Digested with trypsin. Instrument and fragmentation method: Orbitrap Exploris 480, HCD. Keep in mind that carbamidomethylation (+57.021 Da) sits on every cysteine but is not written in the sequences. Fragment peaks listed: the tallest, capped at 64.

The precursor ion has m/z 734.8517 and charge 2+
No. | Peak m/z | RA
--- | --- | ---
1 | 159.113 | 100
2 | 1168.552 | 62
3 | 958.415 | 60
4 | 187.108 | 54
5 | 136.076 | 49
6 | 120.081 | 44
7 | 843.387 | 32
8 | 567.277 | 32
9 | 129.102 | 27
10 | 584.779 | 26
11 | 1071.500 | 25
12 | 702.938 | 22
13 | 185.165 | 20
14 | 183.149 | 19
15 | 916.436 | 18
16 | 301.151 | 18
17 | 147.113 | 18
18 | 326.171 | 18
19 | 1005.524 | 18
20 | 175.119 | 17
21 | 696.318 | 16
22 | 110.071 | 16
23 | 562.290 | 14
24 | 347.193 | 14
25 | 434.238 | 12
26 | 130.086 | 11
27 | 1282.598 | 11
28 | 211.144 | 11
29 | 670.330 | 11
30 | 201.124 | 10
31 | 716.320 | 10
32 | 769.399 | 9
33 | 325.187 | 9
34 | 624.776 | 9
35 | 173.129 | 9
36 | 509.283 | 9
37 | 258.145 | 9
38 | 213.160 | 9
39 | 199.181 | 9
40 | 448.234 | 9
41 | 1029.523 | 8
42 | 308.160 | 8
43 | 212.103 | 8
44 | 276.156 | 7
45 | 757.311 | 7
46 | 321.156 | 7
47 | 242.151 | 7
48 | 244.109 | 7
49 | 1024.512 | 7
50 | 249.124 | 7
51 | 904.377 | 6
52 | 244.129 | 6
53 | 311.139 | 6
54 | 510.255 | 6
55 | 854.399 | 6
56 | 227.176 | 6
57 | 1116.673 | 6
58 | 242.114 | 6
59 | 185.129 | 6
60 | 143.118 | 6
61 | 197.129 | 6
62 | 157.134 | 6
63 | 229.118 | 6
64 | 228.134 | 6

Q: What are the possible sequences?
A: SVNPLDFEGYAEK, probability 0.99

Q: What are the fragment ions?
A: 159.113: a2, 1168.552: y10, 958.415: y8, 187.108: b2, 136.076: imm. Y, 120.081: imm. F, 843.387: y7, 567.277: y5, 129.102: y1-H2O, 584.779: y10²⁺, 1071.500: y9, 183.149: int. PL-CO, 301.151: b3, 147.113: y1, 326.171: int. PLD, 696.318: y6, 347.193: y3, 130.086: y1-NH3, 1282.598: y11, 211.144: int. PL, 201.124: int. LD-CO, 325.187: int. NPL, 258.145: y2-H2O, 212.103: int. NP, 276.156: y2, 510.255: y4, 229.118: int. LD

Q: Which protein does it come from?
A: Acetyl-coenzyme A carboxylase carboxyl transferase subunit beta (accD, A0A857DL89), residues 100 to 112.